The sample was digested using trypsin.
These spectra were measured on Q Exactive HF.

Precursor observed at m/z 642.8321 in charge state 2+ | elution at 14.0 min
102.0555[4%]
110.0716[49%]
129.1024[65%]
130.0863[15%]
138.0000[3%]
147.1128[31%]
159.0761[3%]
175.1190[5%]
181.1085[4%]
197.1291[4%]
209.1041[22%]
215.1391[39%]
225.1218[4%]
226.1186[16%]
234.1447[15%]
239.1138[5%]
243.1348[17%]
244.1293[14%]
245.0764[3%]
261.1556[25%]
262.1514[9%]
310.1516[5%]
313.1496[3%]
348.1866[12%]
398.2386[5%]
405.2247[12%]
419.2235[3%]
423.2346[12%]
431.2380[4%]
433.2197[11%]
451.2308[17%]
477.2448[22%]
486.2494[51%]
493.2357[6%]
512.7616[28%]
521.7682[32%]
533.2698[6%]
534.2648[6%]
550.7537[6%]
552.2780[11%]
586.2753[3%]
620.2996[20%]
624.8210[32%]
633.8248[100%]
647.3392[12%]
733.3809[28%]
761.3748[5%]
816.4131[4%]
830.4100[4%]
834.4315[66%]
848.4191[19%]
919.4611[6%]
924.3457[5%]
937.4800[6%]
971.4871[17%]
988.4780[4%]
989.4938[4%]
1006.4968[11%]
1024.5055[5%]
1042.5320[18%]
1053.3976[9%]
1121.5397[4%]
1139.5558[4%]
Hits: {"EIAHTISNSANK": "95%", "EIAHTISNASNK": "5%"}
Modified residues: none; Elemental formula: C53H89N17O20; Calculated mass: 1283.6470 Da; Precursor error: +2.1 ppm; Explained intensity: 77%; Observed mass: 1283.650 Da; Order taken from the database: E1-I2, S9-A10
Peaks accounted for (first sequence): y1 (147.1128), y2 (261.1556), y4 (419.2235), y5 (533.2698), y6 (620.2996), y7 (733.3809), y8 (834.4315), y9 (971.4871), y9++ (486.2494), y10 (1042.5320), y10++ (521.7682), b2 (243.1348), b4 (451.2308), b5 (552.2780), b10 (1024.5055), b10++ (512.7616), y1-H2O (129.1024), y1-NH3 (130.0863), y2-NH3 (244.1293), b2-H2O (225.1218), b4-H2O (433.2197), b5-H2O (534.2648), b8-H2O (848.4191), b10-H2O (1006.4968), a1 (102.0555), a2 (215.1391), a4 (423.2346), p-H2O++ (633.8248), int SA (159.0761), int AH-CO (181.1085), int AH (209.1041), int HT (239.1138), int AHT (310.1516), imm(H) (110.0716)